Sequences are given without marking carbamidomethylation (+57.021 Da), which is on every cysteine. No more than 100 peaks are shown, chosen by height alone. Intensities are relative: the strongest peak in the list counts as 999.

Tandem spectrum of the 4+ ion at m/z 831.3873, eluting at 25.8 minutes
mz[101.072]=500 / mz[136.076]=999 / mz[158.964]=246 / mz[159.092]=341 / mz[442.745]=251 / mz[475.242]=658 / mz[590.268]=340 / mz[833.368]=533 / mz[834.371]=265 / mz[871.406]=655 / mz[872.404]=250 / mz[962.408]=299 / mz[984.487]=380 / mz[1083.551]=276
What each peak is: 136.076 (imm Y); 475.242 (y3); 871.406 (b8); 833.368 (y6); 101.072 (imm Q); 984.487 (b9); 159.092 (imm W); 590.268 (y4); 962.408 (y7); 1083.551 (b10); 834.371 (y6 13C); 872.404 (b8 13C)
Plausible peptides: {"YQSHGVAQIVSNGSQLSQGYQQEGWDWNR": 0.90}
PTMs: none | Formula: C144H208N44O48 | Monoisotopic mass: 3321.5188 Da | Bonds covered: 7 of 28 | Neutral mass: 3321.520 Da | Order not shown by the fragments: Y1-Q8, S11-Q22, G24-W25, W27-R29

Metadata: enzyme=trypsin. Run on Q Exactive.